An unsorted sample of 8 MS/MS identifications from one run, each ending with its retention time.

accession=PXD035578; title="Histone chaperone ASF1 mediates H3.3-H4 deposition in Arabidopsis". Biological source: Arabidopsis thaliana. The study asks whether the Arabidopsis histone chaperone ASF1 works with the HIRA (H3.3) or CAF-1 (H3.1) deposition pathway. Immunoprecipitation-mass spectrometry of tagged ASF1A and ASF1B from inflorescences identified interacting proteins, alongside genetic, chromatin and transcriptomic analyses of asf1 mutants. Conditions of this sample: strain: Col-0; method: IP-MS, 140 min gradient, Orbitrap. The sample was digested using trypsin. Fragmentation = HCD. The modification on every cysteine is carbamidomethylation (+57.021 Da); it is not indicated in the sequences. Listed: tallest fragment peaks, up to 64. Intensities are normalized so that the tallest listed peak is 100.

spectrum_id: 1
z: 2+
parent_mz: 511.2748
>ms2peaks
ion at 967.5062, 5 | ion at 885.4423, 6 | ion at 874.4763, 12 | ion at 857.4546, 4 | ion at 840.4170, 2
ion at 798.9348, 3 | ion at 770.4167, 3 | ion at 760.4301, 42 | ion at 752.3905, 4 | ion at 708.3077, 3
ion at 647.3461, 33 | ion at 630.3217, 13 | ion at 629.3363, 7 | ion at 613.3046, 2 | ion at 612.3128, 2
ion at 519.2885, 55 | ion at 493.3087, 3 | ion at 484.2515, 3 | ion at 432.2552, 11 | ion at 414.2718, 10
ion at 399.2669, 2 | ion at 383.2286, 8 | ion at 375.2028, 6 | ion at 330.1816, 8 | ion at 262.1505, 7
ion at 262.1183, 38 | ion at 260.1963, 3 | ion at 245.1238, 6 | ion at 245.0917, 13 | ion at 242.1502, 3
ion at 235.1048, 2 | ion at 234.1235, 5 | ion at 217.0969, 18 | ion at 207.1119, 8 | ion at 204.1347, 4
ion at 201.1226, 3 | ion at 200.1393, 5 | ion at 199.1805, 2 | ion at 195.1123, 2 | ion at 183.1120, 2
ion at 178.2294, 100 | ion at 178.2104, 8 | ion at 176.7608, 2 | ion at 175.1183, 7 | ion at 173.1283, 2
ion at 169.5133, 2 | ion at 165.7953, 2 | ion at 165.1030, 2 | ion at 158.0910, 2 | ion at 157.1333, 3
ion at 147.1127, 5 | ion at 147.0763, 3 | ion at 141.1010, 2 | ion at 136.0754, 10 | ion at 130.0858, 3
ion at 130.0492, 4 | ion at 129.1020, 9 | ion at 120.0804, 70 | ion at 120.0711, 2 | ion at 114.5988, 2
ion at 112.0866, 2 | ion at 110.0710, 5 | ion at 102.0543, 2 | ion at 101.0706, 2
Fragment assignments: immonium Q (101.07) | immonium R-17 (112.09) | immonium F (120.08) | y1-17 (158.09) | internal-IS-28 (173.13) | y1 (175.12) | internal-IS-18 (183.11) | internal-IS (201.12) | a2 (234.12) | internal-LQ (242.15) | b2-17 (245.09) | y2-17 (245.12) | b2 (262.12) | y2 (262.15) | b3 (375.20) | y4 (432.26) | y5 (519.29) | y6-18 (629.34) | y6-17 (630.32) | y6 (647.35) | y7 (760.43) | y8-17 (857.45) | y8 (874.48)
Suggested sequence: FNLQSGISR, near certain, 99%
Elution time: 51.1 minutes

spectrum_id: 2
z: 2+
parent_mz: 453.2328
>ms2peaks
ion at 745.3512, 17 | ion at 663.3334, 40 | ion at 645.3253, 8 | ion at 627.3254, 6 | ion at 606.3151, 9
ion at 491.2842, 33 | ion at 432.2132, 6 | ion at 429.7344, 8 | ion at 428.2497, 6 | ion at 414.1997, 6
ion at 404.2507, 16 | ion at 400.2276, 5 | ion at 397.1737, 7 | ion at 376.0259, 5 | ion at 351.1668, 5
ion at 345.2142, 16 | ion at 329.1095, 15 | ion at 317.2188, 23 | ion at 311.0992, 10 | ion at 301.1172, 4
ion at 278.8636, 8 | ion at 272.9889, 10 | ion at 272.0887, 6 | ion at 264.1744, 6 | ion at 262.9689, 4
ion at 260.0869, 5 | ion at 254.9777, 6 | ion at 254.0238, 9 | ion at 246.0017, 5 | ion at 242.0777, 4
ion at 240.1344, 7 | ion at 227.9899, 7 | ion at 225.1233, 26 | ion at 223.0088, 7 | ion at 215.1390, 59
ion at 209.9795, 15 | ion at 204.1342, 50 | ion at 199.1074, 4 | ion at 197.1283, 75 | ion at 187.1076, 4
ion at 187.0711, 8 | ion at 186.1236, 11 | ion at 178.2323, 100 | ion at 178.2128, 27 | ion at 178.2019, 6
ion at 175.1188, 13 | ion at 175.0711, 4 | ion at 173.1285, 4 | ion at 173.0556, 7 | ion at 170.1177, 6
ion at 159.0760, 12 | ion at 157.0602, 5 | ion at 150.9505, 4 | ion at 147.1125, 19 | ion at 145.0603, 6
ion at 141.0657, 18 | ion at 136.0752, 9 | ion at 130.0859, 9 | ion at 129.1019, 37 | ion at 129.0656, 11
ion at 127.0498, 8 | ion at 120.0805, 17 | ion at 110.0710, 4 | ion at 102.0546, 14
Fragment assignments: a1 (102.05) | y1-18 (129.10) | y1-17 (130.09) | y1 (147.11) | y2-18 (186.12) | y2-17 (187.11) | y2 (204.13) | a2 (215.14) | b2-18 (225.12) | internal-GDS-18 (242.08) | internal-GDS (260.09) | y3 (317.22) | b4-18 (397.17) | y4 (404.25) | y5 (491.28) | y6 (606.32) | y7-18 (645.33) | y7 (663.33)
Suggested sequence: ELGDSSLGK, near certain, 99%
Elution time: 22.5 minutes

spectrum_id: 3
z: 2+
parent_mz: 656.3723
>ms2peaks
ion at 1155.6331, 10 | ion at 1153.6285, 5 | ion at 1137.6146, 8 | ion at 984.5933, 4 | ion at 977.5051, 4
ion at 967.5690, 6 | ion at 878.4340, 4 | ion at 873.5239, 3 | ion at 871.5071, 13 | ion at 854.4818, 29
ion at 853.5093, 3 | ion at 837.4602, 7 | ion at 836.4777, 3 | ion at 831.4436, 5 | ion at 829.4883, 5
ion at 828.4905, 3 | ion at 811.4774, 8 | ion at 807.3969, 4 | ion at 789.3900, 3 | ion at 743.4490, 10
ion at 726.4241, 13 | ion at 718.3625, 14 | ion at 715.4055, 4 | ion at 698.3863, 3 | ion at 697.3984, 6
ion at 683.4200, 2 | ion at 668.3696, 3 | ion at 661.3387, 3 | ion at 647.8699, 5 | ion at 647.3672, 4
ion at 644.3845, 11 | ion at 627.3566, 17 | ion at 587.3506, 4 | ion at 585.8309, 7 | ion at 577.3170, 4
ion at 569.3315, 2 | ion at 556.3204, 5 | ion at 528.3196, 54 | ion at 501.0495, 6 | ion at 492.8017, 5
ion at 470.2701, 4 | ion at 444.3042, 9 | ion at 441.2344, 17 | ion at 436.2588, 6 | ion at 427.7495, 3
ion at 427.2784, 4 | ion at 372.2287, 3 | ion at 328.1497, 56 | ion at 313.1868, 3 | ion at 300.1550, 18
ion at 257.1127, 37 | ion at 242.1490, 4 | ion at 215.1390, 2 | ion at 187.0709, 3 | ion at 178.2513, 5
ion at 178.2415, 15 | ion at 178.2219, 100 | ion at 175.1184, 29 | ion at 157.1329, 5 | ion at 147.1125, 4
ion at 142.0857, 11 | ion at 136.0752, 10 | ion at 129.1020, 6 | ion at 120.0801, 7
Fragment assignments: b1 (142.09) | y1 (175.12) | internal-DA (187.07) | internal-IQ (242.15) | b2 (257.11) | a3 (300.16) | internal-AIQ (313.19) | b3 (328.15) | y6^2 (372.23) | y3-17 (427.28) | y7-17^2 (427.75) | y7^2 (436.26) | b4 (441.23) | y3 (444.30) | internal-AELR (470.27) | y8^2 (492.80) | y9^2 (528.32) | y4-17 (556.32) | y10-17^2 (577.32) | y10^2 (585.83) | y5-17 (627.36) | y5 (644.38) | p-18^2 (647.37) | p-18^2+i (647.87) | y6-17 (726.42) | y6 (743.45) | y7-18 (853.51) | y7-17 (854.48) | y7 (871.51) | y8-17 (967.57) | y8 (984.59) | b10 (1137.61) | y10-17 (1153.63)
Suggested sequence: [Acetyl]-VDAIQVAELRR, near certain, 99%
Elution time: 85.4 minutes

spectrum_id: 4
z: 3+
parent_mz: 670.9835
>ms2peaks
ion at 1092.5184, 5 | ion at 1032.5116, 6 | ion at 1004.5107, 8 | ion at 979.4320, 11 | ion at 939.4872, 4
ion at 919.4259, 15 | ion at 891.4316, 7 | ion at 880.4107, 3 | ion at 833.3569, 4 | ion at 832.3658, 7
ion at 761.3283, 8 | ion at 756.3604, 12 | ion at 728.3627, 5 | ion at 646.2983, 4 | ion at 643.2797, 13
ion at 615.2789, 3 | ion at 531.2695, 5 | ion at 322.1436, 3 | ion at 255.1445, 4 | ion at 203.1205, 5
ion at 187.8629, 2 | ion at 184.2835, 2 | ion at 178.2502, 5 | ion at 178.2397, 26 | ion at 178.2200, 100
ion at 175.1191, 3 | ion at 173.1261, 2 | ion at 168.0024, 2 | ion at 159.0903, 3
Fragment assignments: y1 (175.12) | y2-17 (255.14) | b5^2 (322.14) | y4 (531.27) | b5 (643.28) | y5 (646.30) | b6 (756.36) | y6 (761.33) | y7 (832.37) | a7 (891.43) | b7 (919.43) | y8 (979.43) | a8 (1004.51) | b8 (1032.51) | y9 (1092.52)
Suggested sequence: RDENQLYIFADDCVPR, near certain, 99%
Elution time: 86.7 minutes

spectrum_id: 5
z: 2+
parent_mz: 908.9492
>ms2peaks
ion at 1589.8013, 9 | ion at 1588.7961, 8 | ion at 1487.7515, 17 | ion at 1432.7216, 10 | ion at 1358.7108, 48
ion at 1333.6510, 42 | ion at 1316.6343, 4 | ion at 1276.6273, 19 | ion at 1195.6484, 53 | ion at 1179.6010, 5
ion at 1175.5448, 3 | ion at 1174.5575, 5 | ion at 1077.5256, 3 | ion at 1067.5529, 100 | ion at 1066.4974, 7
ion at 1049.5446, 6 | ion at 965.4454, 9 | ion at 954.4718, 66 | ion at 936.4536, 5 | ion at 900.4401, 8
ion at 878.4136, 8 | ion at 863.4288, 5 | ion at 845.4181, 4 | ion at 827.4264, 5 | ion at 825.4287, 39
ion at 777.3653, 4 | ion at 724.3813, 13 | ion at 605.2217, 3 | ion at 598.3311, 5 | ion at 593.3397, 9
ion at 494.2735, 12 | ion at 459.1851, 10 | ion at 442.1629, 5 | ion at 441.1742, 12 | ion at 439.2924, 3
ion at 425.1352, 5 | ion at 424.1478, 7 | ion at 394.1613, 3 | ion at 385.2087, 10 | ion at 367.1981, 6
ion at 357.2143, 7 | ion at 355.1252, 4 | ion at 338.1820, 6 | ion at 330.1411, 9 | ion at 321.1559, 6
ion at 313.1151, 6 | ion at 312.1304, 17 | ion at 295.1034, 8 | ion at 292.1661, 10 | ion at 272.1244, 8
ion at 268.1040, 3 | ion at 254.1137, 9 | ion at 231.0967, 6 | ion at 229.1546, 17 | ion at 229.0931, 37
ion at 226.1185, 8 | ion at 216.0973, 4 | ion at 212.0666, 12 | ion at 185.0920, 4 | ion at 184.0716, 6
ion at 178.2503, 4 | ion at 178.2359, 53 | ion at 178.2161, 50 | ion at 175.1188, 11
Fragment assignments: y1 (175.12) | b2-17 (212.07) | internal-NT (216.10) | b2 (229.09) | internal-TE (231.10) | internal-YK (292.17) | b3-18 (312.13) | b3-17 (313.12) | y2-17 (321.16) | b3 (330.14) | y2 (338.18) | internal-TEY (394.16) | b4-18 (441.17) | b4 (459.19) | y4 (494.27) | y5 (593.34) | y10^2 (598.33) | b5-17 (605.22) | y6 (724.38) | y7 (825.43) | b7-18 (845.42) | b7 (863.43) | p-17^2 (900.44) | y8-18 (936.45) | y8 (954.47) | y9-18 (1049.54) | y9 (1067.55) | y10 (1195.65) | y11 (1358.71) | y12 (1487.75) | y13 (1588.80) | y13+i (1589.80)
Suggested sequence: NNTEYKLETMVGVYR, near certain, 99%
Elution time: 78.0 minutes

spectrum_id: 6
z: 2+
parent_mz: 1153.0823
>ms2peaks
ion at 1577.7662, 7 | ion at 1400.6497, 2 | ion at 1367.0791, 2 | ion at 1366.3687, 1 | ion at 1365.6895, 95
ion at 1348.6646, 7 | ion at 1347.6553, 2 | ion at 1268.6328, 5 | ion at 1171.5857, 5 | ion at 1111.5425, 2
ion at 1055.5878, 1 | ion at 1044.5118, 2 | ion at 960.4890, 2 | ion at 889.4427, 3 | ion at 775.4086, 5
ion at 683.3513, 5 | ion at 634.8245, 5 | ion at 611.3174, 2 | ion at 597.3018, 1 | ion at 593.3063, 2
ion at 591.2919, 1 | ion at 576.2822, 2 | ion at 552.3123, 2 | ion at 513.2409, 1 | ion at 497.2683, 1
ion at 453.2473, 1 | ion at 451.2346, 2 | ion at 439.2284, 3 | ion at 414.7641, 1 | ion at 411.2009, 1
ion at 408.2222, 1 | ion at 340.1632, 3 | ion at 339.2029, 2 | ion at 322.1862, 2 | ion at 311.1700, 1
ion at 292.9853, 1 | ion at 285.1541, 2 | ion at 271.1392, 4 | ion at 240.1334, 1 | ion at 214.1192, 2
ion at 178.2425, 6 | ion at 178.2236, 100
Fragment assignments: b2 (214.12) | b3 (271.14) | internal-NGL (285.15) | y2 (322.19) | internal-NPNL (439.23) | y3 (451.23) | b5-18 (453.25) | internal-PPPNAN (591.29) | b7-18 (611.32) | y11^2 (634.82) | y12^2 (683.35) | y6 (775.41) | y7 (889.44) | y8 (960.49) | y10 (1171.59) | y11 (1268.63) | y12-17 (1348.66) | y12 (1365.69) | y14 (1577.77)
Suggested sequence: VNGLSASVPDPPPNANPNLEFR, near certain, 99%
Elution time: 86.5 minutes

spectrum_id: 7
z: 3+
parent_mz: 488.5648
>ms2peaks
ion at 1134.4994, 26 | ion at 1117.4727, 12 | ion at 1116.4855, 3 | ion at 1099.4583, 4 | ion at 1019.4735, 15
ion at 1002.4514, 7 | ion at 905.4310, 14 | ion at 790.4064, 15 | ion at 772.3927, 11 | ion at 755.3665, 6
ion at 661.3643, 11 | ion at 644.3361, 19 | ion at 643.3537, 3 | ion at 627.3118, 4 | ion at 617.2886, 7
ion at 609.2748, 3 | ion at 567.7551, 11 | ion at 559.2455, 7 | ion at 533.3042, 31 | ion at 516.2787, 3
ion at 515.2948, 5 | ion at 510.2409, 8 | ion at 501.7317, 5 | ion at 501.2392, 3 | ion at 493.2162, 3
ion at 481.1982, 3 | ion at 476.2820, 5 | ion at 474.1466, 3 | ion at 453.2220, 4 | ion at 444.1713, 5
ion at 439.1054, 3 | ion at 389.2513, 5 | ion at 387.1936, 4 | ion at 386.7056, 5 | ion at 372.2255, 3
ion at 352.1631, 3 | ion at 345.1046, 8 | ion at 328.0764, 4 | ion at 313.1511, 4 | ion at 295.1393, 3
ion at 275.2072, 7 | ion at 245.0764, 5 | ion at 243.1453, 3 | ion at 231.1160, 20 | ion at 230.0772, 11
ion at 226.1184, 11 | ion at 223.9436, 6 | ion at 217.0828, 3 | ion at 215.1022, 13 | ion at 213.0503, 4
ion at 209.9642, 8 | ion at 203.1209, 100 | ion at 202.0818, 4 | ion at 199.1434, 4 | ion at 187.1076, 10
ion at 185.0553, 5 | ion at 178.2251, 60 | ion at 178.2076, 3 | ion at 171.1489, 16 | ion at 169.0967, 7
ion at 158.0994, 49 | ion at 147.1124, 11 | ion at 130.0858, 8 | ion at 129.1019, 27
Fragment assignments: y1-18 (129.10) | y1-17 (130.09) | y1 (147.11) | internal-VV-28 (171.15) | internal-VD-28 (187.11) | internal-VV (199.14) | internal-SN (202.08) | a2 (203.12) | internal-VD (215.10) | internal-DE-28 (217.08) | internal-DN (230.08) | b2 (231.12) | internal-NK (243.15) | internal-DE (245.08) | y2 (275.21) | internal-DND (345.10) | y3-17 (372.23) | y7-18^2 (386.71) | y7-17^2 (387.19) | y3 (389.25) | internal-VDND (444.17) | y8^2 (453.22) | internal-DNDE (474.15) | y4 (476.28) | y9-18^2 (501.24) | y9-17^2 (501.73) | y9^2 (510.24) | y5-18 (515.29) | y5-17 (516.28) | y5 (533.30) | y10^2 (567.76) | y11^2 (617.29) | y6-18 (643.35) | y6-17 (644.34) | y6 (661.36) | y7-18 (772.39) | y7 (790.41) | y8 (905.43) | y9-17 (1002.45) | y9 (1019.47) | y10-18 (1116.49) | y10-17 (1117.47) | y10 (1134.50)
Suggested sequence: MVVDNDEQGSNKK, near certain, 99%
Elution time: 9.5 minutes

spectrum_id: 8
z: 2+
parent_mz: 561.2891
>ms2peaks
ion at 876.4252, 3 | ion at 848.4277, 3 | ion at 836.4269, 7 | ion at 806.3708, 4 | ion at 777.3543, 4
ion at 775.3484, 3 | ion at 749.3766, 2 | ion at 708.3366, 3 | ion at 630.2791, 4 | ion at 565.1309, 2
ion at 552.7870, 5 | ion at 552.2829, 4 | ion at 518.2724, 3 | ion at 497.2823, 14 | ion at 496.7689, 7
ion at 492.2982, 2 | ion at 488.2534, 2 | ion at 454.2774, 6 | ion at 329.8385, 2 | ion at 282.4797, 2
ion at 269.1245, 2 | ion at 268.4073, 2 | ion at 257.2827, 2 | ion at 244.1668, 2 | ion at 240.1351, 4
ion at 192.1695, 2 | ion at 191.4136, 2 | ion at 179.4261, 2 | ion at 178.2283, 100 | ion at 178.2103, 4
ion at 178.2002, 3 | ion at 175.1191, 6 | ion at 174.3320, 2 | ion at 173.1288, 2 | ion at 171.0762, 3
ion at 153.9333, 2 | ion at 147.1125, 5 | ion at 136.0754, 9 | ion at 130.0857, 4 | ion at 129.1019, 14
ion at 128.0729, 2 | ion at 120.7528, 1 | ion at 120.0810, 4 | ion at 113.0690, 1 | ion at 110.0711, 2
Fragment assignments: immonium F (120.08) | y1 (175.12) | b2-17 (269.12) | y8-17^2 (488.25) | y4 (492.30) | y8^2 (496.77) | p-18^2 (552.28) | p-18^2+i (552.79) | b5 (630.28) | b6 (777.35) | y7 (836.43) | a7 (848.43) | b7 (876.43)
Suggested sequence: ERSEQFVAR, near certain, 99%
Elution time: 14.0 minutes